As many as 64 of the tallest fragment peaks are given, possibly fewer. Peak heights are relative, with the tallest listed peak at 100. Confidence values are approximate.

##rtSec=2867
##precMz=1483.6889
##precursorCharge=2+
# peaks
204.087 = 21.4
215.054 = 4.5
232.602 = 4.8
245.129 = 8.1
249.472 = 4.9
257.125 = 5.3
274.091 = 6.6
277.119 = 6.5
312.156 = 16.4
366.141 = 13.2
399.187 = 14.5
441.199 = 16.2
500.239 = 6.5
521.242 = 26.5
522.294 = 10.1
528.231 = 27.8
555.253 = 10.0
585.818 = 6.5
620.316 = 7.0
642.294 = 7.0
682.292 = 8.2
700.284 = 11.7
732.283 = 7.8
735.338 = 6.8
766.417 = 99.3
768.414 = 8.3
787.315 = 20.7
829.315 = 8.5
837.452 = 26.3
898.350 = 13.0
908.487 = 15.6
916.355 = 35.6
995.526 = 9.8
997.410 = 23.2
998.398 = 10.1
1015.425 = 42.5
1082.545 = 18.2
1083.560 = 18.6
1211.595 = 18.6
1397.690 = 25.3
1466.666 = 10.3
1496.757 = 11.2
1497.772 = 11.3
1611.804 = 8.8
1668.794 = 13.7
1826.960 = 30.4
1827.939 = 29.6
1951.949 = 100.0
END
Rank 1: SPVDESGDEVPWGDVSVESSAAPFFEVK [0.99]
Mods: none
Mass error: +4.3 ppm
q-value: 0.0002
Order taken from the database: S1-D4, S6-D8, P11-W12, S16-V17, P23-F24, F25-K28
Identified fragments: 1951.949 = y18+ | 766.417 = y6+ | 1015.425 = b10+ | 916.355 = b9+ | 528.231 = b5+ | 521.242 = internal PFFE | 837.452 = y7+ | 1397.690 = y13+ | 997.410 = b10-H2O+ | 787.315 = b8+ | 1211.595 = y11+ | 1082.545 = y10+ | 312.156 = internal PVD | 441.199 = internal PVDE | 908.487 = y8+ | 399.187 = b4+ | 1668.794 = y16+ | 898.350 = b9-H2O+ | 1497.772 = y14+ isotope | 1496.757 = y14+ | 522.294 = y4+ | 555.253 = internal PWGDV | 995.526 = y9+ | 1611.804 = y15+ | 245.129 = internal PF | 642.294 = internal PWGDVS | 500.239 = a5+ | 277.119 = internal FE

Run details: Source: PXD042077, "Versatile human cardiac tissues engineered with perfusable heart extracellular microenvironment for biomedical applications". Species of origin: Sus scrofa domesticus. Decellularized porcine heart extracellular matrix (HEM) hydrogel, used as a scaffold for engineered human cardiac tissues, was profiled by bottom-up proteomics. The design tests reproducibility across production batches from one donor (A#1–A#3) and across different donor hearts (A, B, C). The peptides come from proteins digested with trypsin. Run on Q Exactive HF, fragmented with HCD.